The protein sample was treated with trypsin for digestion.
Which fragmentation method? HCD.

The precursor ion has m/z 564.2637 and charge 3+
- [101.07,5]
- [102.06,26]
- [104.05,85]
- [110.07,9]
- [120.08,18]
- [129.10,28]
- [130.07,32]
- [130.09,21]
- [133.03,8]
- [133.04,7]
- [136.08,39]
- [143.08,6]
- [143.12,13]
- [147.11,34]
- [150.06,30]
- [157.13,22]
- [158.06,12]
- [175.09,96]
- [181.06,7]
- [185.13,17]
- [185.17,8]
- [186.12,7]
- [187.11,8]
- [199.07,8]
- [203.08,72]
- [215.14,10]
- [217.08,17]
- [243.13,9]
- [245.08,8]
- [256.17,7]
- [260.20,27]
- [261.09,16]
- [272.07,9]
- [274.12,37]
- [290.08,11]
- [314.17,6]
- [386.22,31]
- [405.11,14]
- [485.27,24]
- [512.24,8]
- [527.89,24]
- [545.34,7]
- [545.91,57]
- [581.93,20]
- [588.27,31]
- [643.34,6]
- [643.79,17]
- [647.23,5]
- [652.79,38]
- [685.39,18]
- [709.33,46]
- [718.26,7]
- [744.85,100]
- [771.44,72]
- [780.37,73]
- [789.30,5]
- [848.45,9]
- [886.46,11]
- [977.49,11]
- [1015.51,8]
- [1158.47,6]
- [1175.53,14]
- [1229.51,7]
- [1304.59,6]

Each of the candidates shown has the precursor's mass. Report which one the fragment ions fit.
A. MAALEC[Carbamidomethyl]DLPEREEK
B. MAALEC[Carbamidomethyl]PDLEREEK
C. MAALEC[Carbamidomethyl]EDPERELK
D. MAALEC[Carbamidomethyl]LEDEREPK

It is C, MAALEC[Carbamidomethyl]EDPERELK.

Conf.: 99%
Ion assignments: {"744.85": "y(12)++", "175.09": "a(2)", "104.05": "M immonium", "780.37": "y(13)++", "771.44": "y(6)", "203.08": "b(2)", "709.33": "y(11)++", "652.79": "y(10)++", "274.12": "b(3)", "147.11": "y(1)", "588.27": "y(9)++", "386.22": "y(6)++", "129.10": "y(1)-H2O", "260.20": "y(2)", "102.06": "E immonium", "157.13": "int(AL-CO)", "130.09": "y(1)-NH3", "185.13": "int(AL)", "643.79": "y(10)-H2O++", "217.08": "int(ED-CO)", "1175.53": "y(9)", "405.11": "int(C[Carbamidomethyl]ED)", "886.46": "y(7)", "290.08": "int(EC[Carbamidomethyl])", "215.14": "int(LE-CO)", "272.07": "int(EC[Carbamidomethyl]-H2O)", "243.13": "int(LE)", "512.24": "int(PERE)", "245.08": "int(ED)", "1015.51": "y(8)", "545.34": "y(4)", "256.17": "int(AAL)", "133.04": "C(cam) immonium", "314.17": "int(ALE)", "1304.59": "y(10)", "143.08": "int(AA)"}